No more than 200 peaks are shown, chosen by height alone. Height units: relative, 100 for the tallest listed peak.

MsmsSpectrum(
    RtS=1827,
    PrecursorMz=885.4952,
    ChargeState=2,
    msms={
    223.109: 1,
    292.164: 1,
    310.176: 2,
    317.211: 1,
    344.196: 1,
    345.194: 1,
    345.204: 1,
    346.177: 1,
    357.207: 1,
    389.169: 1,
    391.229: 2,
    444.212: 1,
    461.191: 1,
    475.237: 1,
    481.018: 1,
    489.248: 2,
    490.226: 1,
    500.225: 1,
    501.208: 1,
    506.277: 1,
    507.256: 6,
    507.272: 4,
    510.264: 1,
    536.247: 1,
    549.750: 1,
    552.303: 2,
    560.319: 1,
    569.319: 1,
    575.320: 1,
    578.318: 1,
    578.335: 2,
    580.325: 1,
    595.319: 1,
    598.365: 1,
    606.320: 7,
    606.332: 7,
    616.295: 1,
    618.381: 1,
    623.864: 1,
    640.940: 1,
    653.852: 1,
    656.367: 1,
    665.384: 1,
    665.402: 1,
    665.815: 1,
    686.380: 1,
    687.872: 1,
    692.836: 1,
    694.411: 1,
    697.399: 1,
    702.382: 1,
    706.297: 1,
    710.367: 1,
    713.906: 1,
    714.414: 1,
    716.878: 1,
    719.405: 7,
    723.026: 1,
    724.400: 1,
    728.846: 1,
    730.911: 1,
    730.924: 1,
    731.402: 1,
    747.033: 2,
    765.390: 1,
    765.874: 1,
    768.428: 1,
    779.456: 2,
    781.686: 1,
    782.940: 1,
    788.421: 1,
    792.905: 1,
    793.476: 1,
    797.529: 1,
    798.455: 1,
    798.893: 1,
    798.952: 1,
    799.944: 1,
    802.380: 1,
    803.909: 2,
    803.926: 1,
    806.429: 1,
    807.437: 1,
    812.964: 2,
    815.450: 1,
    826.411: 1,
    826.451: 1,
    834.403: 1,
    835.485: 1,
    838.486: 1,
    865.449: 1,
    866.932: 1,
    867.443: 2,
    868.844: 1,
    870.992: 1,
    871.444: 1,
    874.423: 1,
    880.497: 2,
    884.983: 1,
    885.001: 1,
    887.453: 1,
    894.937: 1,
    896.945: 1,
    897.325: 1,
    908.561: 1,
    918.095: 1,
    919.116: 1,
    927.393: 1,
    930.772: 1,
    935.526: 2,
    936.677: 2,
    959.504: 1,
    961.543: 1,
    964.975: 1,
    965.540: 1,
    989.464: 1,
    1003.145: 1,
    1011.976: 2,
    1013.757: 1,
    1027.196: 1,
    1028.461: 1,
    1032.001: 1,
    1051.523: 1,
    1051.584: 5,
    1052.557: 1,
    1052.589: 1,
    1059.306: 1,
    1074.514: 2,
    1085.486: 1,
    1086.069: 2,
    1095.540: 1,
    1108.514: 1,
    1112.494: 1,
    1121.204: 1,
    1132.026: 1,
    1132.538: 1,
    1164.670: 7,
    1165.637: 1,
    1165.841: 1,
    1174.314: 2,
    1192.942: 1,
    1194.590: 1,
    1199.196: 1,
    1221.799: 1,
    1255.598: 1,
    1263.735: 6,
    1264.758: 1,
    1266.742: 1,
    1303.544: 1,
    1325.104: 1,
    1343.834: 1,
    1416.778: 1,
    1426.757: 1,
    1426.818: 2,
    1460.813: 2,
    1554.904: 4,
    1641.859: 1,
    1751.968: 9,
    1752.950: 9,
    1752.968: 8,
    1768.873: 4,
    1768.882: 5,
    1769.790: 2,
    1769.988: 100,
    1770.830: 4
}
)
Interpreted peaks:
mz,ion
310.176,y2 +YK
552.303,y4 +EL
665.384,y5 +L
793.476,y6 +K
1051.584,y9 +SGN
1164.670,y10 +I
1263.735,y11 +V
1426.818,y12 +Y
713.906,y12^2+
1554.904,y13 +K
344.196,b3 +TNK
507.256,b4 +Y
606.320,b5 +V
719.405,b6 +I
806.429,b7 +S
489.248,b9^2+ +GN
1460.813,b13
730.911,b13^2+
292.164,y2-H2O
623.864,y11-NH3^2+
826.451,y14-NH3^2+
490.226,b4-NH3
702.382,b6-NH3
788.421,b7-H2O
959.504,b9-H2O
803.926,b14-NH3^2+
578.335,a5
1769.988,prec
714.414,y12^2+ isotope
1052.589,y9 isotope
Hits:
1. TNKYVISGNKLELYK, 0.99
Mods: none; Chemical formula: C81H132N20O24; Mass error: +2.0 ppm; Intensity explained: 49%; Bonds covered: 10 of 14; Neutral mass: 1768.976 Da

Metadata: Source organism: Chryseobacterium nematophagum. Sample details: material: culture supernatant (secreted proteins); time: overnight culture; extract: TCA precipitation. The sample was digested using trypsin. Instrument: timsTOF HT.